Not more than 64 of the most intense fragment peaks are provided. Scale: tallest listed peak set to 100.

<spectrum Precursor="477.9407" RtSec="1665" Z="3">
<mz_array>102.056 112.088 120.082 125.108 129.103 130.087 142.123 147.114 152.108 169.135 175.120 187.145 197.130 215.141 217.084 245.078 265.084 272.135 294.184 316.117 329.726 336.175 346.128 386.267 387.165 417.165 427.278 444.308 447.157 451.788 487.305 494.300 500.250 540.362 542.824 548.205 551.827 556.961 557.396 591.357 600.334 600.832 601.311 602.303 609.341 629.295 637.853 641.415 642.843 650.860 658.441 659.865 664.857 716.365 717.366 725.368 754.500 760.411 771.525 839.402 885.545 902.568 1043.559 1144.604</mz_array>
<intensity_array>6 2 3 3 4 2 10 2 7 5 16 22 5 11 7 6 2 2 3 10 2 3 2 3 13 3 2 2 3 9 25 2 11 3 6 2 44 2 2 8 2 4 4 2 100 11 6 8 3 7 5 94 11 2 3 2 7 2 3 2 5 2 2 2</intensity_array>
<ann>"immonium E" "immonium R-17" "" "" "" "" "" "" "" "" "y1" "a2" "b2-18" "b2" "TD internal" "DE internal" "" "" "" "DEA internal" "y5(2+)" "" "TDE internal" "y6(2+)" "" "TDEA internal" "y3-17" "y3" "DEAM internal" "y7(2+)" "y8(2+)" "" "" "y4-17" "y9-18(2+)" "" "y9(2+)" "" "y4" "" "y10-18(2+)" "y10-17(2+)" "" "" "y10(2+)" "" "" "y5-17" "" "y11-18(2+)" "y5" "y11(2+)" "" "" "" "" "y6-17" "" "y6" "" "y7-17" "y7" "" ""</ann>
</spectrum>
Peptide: LTDEAMLTIIRR [0.99]
Formula: C61H110N18O19S
Precursor mass error: +6.1 ppm
Share of listed intensity explained: 76%
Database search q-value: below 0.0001
Neutral mass: 1430.800 Da

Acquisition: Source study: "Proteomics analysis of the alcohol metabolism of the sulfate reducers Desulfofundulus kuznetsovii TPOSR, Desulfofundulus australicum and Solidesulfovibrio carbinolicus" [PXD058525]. Experimental condition: material: cells; genotype: wild type; treatment: electron donor: ethanol; dose: 20 mM; medium: sulfate basal medium with cobalt and vitamin B12; time: mid-exponential phase. The digestion used trypsin. For these measurements the instrument was Orbitrap Exploris 480 and fragmentation was done by HCD.